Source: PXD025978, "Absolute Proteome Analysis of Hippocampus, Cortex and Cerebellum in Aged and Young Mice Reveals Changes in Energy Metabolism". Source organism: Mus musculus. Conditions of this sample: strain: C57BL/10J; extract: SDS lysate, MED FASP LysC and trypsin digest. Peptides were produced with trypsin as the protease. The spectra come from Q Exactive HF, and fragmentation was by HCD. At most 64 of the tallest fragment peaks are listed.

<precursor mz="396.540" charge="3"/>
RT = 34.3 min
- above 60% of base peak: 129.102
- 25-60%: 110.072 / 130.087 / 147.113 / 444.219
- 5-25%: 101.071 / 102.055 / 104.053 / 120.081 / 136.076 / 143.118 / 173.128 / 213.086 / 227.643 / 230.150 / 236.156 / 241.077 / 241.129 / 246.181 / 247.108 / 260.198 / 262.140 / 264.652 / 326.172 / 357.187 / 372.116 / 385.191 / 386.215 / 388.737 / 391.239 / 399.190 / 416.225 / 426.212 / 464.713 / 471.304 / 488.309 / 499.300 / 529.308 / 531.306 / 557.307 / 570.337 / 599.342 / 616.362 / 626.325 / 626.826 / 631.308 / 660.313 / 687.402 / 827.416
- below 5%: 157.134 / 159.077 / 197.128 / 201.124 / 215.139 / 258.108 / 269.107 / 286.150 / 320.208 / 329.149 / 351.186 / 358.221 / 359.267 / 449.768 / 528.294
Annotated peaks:
ion	m/z
immonium E	102.06
immonium M	104.05
immonium H	110.07
y1-H2O	129.10
y1-NH3	130.09
y1	147.11
y2	260.20
y4++	264.65
b2	286.15
b3	357.19
internal-CHM	372.12
y3	391.24
b7++	399.19
a4	416.23
b4-H2O	426.21
b4	444.22
b8++	464.71
y4	528.29
a5	529.31
b5	557.31
y5	631.31
b6	660.31
Putative peptide: REASICHMLK
ID confidence: very strong, 99%
PTMs: none
Elemental formula: C49H86N16O14S2
Matched intensity: 53%
From protein: Peripheral plasma membrane protein CASK (Cask, O70589)
Protein's organism: Mus musculus
Observed mass: 1186.598 Da
Order not shown by the fragments: R1-E2
Likely co-fragmented peptide: TRQIAQEIVK, charge 3, m/z 395.90; its peaks: y2 246.18, y3 359.27, b3 386.22, y4 488.31, b4 499.30, b5 570.34, y5 616.36, y6 687.40